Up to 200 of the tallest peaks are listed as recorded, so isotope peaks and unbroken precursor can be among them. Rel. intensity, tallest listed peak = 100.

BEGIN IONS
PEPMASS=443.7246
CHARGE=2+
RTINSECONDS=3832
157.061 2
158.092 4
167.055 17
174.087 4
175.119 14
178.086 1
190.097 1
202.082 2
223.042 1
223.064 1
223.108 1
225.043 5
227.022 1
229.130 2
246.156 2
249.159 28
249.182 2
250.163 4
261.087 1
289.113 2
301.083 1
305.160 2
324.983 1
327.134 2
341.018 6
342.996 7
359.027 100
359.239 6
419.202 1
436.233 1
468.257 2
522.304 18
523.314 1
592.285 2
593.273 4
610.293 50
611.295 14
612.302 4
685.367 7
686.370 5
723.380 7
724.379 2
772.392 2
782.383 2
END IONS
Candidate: NSYYLAR
How sure: 99%
PTMs: none | Chemical formula: C40H59N11O12 | Calculated monoisotopic mass: 885.4345 Da | Backbone bonds with an ion: 6 of 6 | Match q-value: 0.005 | Measured neutral mass: 885.435 Da | Specificity: one end was not made by the enzyme | Order not shown by the fragments: none
Peak labels:
522.304  y4
175.119  y1
685.367  y5
359.239  y3
686.370  y5 M+1
174.087  a2
158.092  y1-NH3
202.082  b2
246.156  y2
772.392  y6
229.130  y2-NH3

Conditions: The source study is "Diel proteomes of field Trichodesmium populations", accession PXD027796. Recorded for this sample: organism: Trichodesmium; material: colonies of mixed morphology; setting: open ocean surface, subtropical Atlantic; extract: SDS protein extract, tryptic digest. Digested with trypsin. Source instrument: Q Exactive HF.